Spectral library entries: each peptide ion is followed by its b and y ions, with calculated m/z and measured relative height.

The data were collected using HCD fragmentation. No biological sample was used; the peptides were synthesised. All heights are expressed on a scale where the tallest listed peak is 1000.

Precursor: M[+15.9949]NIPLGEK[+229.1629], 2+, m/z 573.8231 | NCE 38
(262.086, 710) (b2+),
(375.170, 420) (b3+),
(376.276, 220) (y1+),
(386.742, 80) (y5++),
(443.284, 10) (y6++),
(505.318, 60) (y2+),
(562.340, 320) (y3+),
(675.424, 120) (y4+),
(772.477, 1000) (y5+),
(885.561, 20) (y6+)

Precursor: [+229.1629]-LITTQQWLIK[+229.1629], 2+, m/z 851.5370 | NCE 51
(343.254, 1000) (b1+),
(376.276, 260) (y1+),
(456.338, 390) (b2+),
(489.360, 90) (y2+),
(557.386, 200) (b3+),
(602.444, 40) (y3+),
(658.434, 90) (b4+),
(786.492, 70) (b5+),
(788.523, 10) (y4+),
(914.551, 40) (b6+)

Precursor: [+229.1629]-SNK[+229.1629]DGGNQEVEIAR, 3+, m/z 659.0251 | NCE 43
(175.119, 1000) (y1+),
(246.156, 150) (y2+),
(317.202, 170) (b1+),
(359.240, 330) (y3+),
(394.755, 90) (b3++),
(431.245, 100) (b2+),
(452.269, 480) (b4++),
(480.779, 90) (b5++),
(488.283, 110) (y4+),
(509.290, 180) (b6++),
(566.312, 320) (b7++),
(587.351, 290) (y5+),
(630.341, 400) (b8++),
(694.862, 700) (b9++),
(716.394, 90) (y6+),
(744.396, 110) (b10++),
(772.915, 30) (y12++),
(808.918, 130) (b11++),
(829.937, 40) (y13++),
(844.452, 40) (y7+),
(900.978, 80) (b13++),
(903.530, 40) (b4+),
(958.495, 50) (y8+),
(1072.538, 460) (y10+),
(1187.565, 90) (y11+)

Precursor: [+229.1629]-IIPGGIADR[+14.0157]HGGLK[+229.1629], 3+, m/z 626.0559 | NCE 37
(343.254, 870) (b1+),
(370.734, 180) (y5++),
(376.276, 180) (y1+),
(455.793, 500) (y6++),
(456.338, 520) (b2+),
(489.360, 50) (y2+),
(546.381, 70) (y3+),
(568.853, 70) (b9++),
(603.403, 330) (y4+),
(633.878, 30) (y10++),
(637.383, 20) (b10++),
(662.388, 60) (y11++),
(667.434, 70) (b5+),
(694.404, 90) (b12++),
(710.915, 1000) (y12++),
(740.462, 220) (y5+),
(750.946, 30) (b13++),
(767.457, 380) (y13++),
(780.518, 40) (b6+),
(966.582, 130) (b8+),
(1420.822, 50) (y12+)

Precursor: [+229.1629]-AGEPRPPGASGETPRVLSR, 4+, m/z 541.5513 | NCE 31
(175.119, 43) (y1+),
(301.207, 11) (b1+),
(370.716, 85) (b5++),
(414.756, 138) (y7++),
(474.303, 11) (y4+),
(475.260, 64) (y14+++),
(487.271, 415) (b3+),
(527.294, 21) (y15+++),
(531.798, 21) (b9++),
(559.645, 1000) (y16+++),
(563.967, 11) (b15+++),
(575.314, 11) (b10++),
(584.324, 11) (b4+),
(603.825, 21) (b11++),
(615.333, 32) (y12++),
(634.685, 11) (b17+++),
(663.695, 53) (b18+++),
(663.860, 32) (y13++),
(668.346, 160) (b12++),
(712.386, 160) (y14++),
(718.870, 32) (b13++)

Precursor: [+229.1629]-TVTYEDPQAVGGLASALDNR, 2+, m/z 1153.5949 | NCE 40
(175.119, 130) (y1+),
(289.162, 780) (y2+),
(331.218, 430) (b1+),
(404.189, 50) (y3+),
(430.286, 280) (b2+),
(517.273, 20) (y4+),
(531.334, 300) (b3+),
(588.310, 40) (y5+),
(675.342, 40) (y6+),
(694.397, 140) (b4+),
(746.379, 50) (y7+),
(823.440, 180) (b5+),
(859.463, 30) (y8+),
(916.485, 40) (y9+),
(938.467, 690) (b6+),
(973.506, 140) (y10+),
(1035.520, 20) (b7+),
(1072.575, 80) (y11+),
(1143.612, 70) (y12+),
(1163.578, 70) (b8+),
(1234.615, 60) (b9+),
(1271.670, 20) (y13+),
(1333.684, 40) (b10+),
(1368.723, 1000) (y14+),
(1447.727, 10) (b12+),
(1483.750, 40) (y15+),
(1612.792, 20) (y16+),
(1775.856, 20) (y17+),
(1876.904, 30) (y18+)

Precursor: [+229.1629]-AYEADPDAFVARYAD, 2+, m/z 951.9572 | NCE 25
(301.207, 60) (b1+),
(464.271, 40) (b2+),
(593.313, 60) (b3+),
(595.283, 20) (y5+),
(664.350, 40) (b4+),
(768.388, 70) (b12++),
(779.377, 1000) (b5+),
(841.420, 20) (y7+),
(849.920, 40) (b13++),
(876.430, 10) (b6+),
(885.438, 170) (b14++),
(912.457, 310) (y8+),
(991.457, 250) (b7+),
(1062.494, 20) (b8+),
(1124.537, 710) (y10+),
(1209.562, 20) (b9+),
(1239.564, 20) (y11+),
(1310.601, 30) (y12+),
(1439.644, 20) (y13+),
(1602.707, 30) (y14+)

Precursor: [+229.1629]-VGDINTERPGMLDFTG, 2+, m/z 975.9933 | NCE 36
(177.087, 60) (y2+),
(329.239, 360) (b1+),
(386.260, 110) (b2+),
(501.287, 1000) (b3+),
(557.806, 130) (b8++),
(614.371, 140) (b4+),
(700.364, 40) (b11++),
(728.414, 150) (b5+),
(756.906, 50) (b12++),
(814.419, 880) (b13++),
(829.462, 80) (b6+),
(837.381, 120) (y8+),
(887.953, 50) (b14++),
(958.504, 180) (b7+),
(993.482, 170) (y9+),
(1114.605, 40) (b8+),
(1122.525, 30) (y10+),
(1223.573, 60) (y11+),
(1337.615, 100) (y12+),
(1450.699, 270) (y13+),
(1565.726, 30) (y14+),
(1622.748, 120) (y15+)

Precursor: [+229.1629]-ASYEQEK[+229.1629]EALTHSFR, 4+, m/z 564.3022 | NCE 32
(175.119, 120) (y1+),
(273.643, 430) (y4++),
(301.207, 60) (b1+),
(322.187, 70) (y2+),
(324.167, 300) (y5++),
(380.709, 130) (y6++),
(388.239, 270) (b2+),
(409.219, 580) (y3+),
(416.227, 160) (y7++),
(439.921, 30) (y9+++),
(480.749, 40) (y8++),
(482.935, 30) (y10+++),
(525.621, 50) (y11+++),
(546.278, 820) (y4+),
(551.303, 940) (b3+),
(568.635, 20) (y12+++),
(615.996, 40) (b12+++),
(645.007, 40) (b13+++),
(647.326, 960) (y5+),
(647.856, 520) (b7++),
(652.000, 20) (y14+++),
(659.377, 420) (y9++),
(680.345, 720) (b4+),
(694.030, 50) (b14+++),
(712.377, 880) (b8++),
(723.899, 390) (y10++),
(747.896, 1000) (b9++),
(760.410, 510) (y6+),
(787.928, 280) (y11++),
(804.438, 520) (b10++),
(808.404, 210) (b5+),
(831.447, 260) (y7+),
(852.449, 60) (y12++),
(854.962, 280) (b11++),
(937.446, 40) (b6+),
(960.490, 190) (y8+)

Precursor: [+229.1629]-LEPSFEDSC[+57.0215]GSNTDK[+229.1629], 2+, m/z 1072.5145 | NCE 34
(343.254, 350) (b1+),
(376.276, 820) (y1+),
(472.297, 1000) (b2+),
(491.303, 100) (y2+),
(569.350, 40) (b3+),
(592.350, 80) (y3+),
(656.382, 70) (b4+),
(706.393, 60) (y4+),
(793.425, 50) (y5+),
(803.450, 50) (b5+),
(836.870, 60) (y13++),
(850.447, 130) (y6+),
(932.493, 90) (b6+),
(1010.477, 50) (y7+),
(1047.520, 300) (b7+),
(1097.509, 300) (y8+),
(1134.552, 30) (b8+),
(1212.536, 100) (y9+),
(1294.582, 30) (b9+),
(1341.579, 40) (y10+),
(1351.604, 30) (b10+),
(1488.647, 30) (y11+),
(1672.732, 160) (y13+),
(1768.753, 40) (b14+)

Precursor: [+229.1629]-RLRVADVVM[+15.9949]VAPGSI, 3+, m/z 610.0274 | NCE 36
(132.102, 140) (y1+),
(219.134, 250) (y2+),
(276.155, 70) (y3+),
(373.208, 840) (y4+),
(386.271, 20) (b1+),
(413.285, 20) (b5++),
(470.798, 410) (b6++),
(520.332, 100) (b7++),
(543.314, 30) (y6+),
(569.867, 290) (b8++),
(643.384, 1000) (b9++),
(692.918, 610) (b10++),
(728.437, 810) (b11++),
(805.474, 80) (b13++),
(848.990, 20) (b14++),
(940.589, 20) (b6+)

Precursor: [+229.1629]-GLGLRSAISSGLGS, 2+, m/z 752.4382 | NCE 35
(106.050, 40) (y1+),
(163.071, 120) (y2+),
(276.155, 50) (y3+),
(287.192, 140) (b1+),
(333.177, 20) (y4+),
(400.276, 110) (b2+),
(420.209, 30) (y5+),
(442.779, 110) (b7++),
(457.297, 70) (b3+),
(499.321, 160) (b8++),
(507.241, 30) (y6+),
(542.837, 140) (b9++),
(570.381, 80) (b4+),
(586.353, 190) (b10++),
(614.864, 1000) (b11++),
(671.406, 590) (b12++),
(699.917, 530) (b13++),
(726.482, 40) (b5+),
(813.514, 10) (b6+),
(884.552, 30) (b7+),
(934.495, 30) (y10+),
(997.636, 50) (b8+),
(1047.579, 20) (y11+),
(1084.668, 40) (b9+),
(1104.601, 70) (y12+),
(1171.700, 20) (b10+),
(1217.685, 30) (y13+),
(1228.721, 140) (b11+),
(1341.805, 10) (b12+)

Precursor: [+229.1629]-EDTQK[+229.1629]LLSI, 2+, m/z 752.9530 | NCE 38
(132.102, 10) (y1+),
(219.134, 50) (y2+),
(332.218, 10) (y3+),
(359.213, 230) (b1+),
(474.240, 530) (b2+),
(530.806, 710) (b5++),
(573.850, 160) (y8++),
(575.287, 100) (b3+),
(587.348, 1000) (b6++),
(643.890, 760) (b7++),
(687.406, 320) (b8++),
(703.346, 130) (b4+),
(802.560, 80) (y5+),
(930.619, 30) (y6+),
(1031.666, 120) (y7+),
(1060.604, 10) (b5+),
(1146.693, 60) (y8+),
(1173.688, 10) (b6+)

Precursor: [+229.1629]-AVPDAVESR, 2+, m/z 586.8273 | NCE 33
(175.119, 250) (y1+),
(262.151, 870) (y2+),
(301.207, 540) (b1+),
(387.193, 10) (y7++),
(391.194, 10) (y3+),
(400.276, 810) (b2+),
(561.299, 1000) (y5+),
(612.355, 800) (b4+),
(676.326, 30) (y6+),
(683.393, 350) (b5+),
(773.379, 720) (y7+),
(782.461, 260) (b6+),
(872.447, 210) (y8+),
(911.504, 420) (b7+),
(998.536, 80) (b8+)